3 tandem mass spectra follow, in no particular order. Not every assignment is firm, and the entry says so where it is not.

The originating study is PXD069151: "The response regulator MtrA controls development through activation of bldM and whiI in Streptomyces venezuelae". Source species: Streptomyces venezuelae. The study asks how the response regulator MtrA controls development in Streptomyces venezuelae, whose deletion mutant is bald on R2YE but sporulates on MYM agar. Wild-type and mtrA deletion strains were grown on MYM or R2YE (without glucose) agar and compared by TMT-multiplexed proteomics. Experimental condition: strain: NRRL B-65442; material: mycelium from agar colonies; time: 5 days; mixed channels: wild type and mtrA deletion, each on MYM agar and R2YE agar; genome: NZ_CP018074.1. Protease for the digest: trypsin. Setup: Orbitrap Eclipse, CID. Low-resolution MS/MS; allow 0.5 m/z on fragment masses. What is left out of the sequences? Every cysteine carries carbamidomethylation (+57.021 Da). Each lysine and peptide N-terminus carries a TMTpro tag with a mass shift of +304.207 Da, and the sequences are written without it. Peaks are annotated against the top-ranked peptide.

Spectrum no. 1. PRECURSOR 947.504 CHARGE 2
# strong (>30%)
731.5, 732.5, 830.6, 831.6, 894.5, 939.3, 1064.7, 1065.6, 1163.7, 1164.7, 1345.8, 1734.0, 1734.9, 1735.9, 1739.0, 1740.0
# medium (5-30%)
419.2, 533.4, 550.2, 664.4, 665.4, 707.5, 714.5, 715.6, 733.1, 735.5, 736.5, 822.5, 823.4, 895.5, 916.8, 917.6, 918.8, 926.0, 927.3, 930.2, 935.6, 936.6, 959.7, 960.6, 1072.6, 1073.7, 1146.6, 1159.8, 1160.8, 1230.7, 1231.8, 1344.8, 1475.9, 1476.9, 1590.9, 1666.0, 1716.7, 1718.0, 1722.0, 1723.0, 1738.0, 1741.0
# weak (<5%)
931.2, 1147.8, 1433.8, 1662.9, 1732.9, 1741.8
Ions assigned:
| m/z | ion |
|---|---|
| 731.5 | y7 |
| 830.6 | y8 |
| 959.7 | y9 |
| 1072.6 | y10 |
| 1159.8 | y11 |
| 1230.7 | y12 |
| 1344.8 | y13 |
| 1475.9 | y14 |
| 419.2 | b1 |
| 664.4 | b3 |
| 735.5 | b4 |
| 822.5 | b5 |
| 935.6 | b6 |
| 1064.7 | b7 |
| 1163.7 | b8 |
| 714.5 | y7-NH3 |
| 917.6 | b6-H2O |
| 1146.6 | b8-NH3 |
| 707.5 | a4 |
| 665.4 | b3 M+1 |
| 736.5 | b4 M+1 |
| 1160.8 | y11 M+1 |
What it could be:
#1 NMNASLEVPTATSVR (toss-up)
#2 NMNASIEVPTATSVR (toss-up)
Mass alone cannot separate the I and L versions.
Observed mass: 1892.993 Da

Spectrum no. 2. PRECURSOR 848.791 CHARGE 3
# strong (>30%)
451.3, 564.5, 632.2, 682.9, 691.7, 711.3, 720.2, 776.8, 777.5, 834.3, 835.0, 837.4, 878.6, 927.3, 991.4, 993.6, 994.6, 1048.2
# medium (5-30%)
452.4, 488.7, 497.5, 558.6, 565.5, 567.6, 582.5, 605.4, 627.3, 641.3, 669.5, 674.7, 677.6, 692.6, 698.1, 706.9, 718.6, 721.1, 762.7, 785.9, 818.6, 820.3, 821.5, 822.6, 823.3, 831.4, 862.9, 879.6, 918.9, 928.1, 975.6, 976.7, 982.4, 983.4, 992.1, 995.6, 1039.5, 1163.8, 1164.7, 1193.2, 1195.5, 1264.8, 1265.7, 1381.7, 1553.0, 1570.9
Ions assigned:
| m/z | ion |
|---|---|
| 451.3 | y1 |
| 564.5 | y2 |
| 692.6 | y3 |
| 821.5 | y4 |
| 878.6 | y5 |
| 993.6 | y6 |
| 497.5 | y6^2 |
| 1163.8 | y8 |
| 582.5 | y8^2 |
| 1264.8 | y9 |
| 706.9 | y10^2 |
| 605.4 | b2 |
| 718.6 | b3 |
| 975.6 | b6 |
| 567.6 | b8^2 |
| 641.3 | b9^2 |
| 1381.7 | b10 |
| 691.7 | b10^2 |
| 720.2 | b11^2 |
| 776.8 | b12^2 |
| 834.3 | b13^2 |
| 862.9 | b14^2 |
| 927.3 | b15^2 |
| 991.4 | b16^2 |
| 976.7 | y6-NH3 |
| 452.4 | y1 M+1 |
| 565.5 | y2 M+1 |
| 879.6 | y5 M+1 |
| 1265.7 | y9 M+1 |
What it could be:
#1 YHLGAEGTFTGLDGEQIK (near certain)
Modified residues: only the fixed ones
Elemental formula: C102[13C]14H180N24[15N]4O35
Monoisotopic mass: 2543.3517 Da
Share of listed intensity explained: 53%
Bond coverage: 13 of 17
Observed mass: 2543.351 Da
Stretches of unproven order: Y1-H2, G4-E6, G7-T8

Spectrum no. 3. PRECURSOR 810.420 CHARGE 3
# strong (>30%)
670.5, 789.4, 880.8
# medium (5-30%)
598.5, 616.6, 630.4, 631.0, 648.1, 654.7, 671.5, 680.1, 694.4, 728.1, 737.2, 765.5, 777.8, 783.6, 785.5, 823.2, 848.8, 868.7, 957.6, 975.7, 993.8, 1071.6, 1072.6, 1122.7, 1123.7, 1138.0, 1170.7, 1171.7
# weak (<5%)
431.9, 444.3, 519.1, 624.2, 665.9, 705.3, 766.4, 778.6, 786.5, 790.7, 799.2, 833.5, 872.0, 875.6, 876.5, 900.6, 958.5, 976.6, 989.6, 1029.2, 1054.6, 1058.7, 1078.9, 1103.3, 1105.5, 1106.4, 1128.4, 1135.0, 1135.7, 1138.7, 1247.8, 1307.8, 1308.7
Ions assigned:
| m/z | ion |
|---|---|
| 444.3 | y4 |
| 670.5 | y6 |
| 785.5 | y7 |
| 900.6 | y8 |
| 957.6 | y9 |
| 1071.6 | y10 |
| 1170.7 | y11 |
| 1307.8 | y12 |
| 654.7 | y12^2 |
| 868.7 | y16^2 |
| 694.4 | b3 |
| 975.7 | b6 |
| 1122.7 | b7 |
| 630.4 | b8^2 |
| 680.1 | b9^2 |
| 737.2 | b10^2 |
| 823.2 | b12^2 |
| 880.8 | b13^2 |
| 765.5 | b4 or b11^2 |
| 671.5 | y6 M+1 |
| 786.5 | y7 M+1 |
| 958.5 | y9 M+1 |
| 976.6 | b6 M+1 |
| 1072.6 | y10 M+1 |
| 1123.7 | b7 M+1 |
| 1171.7 | y11 M+1 |
| 1308.7 | y12 M+1 |
What it could be:
#1 M(ox)IEAPIFHVNGDDPEAVVR (near certain)
Modified residues: oxidation on M1
Elemental formula: C101[13C]7H170N26[15N]2O33S
Monoisotopic mass: 2428.2381 Da
Share of listed intensity explained: 56%
Bond coverage: 10 of 18
Observed mass: 2428.238 Da
Stretches of unproven order: M1-E3, A4-I6, P14-E15, A16-R19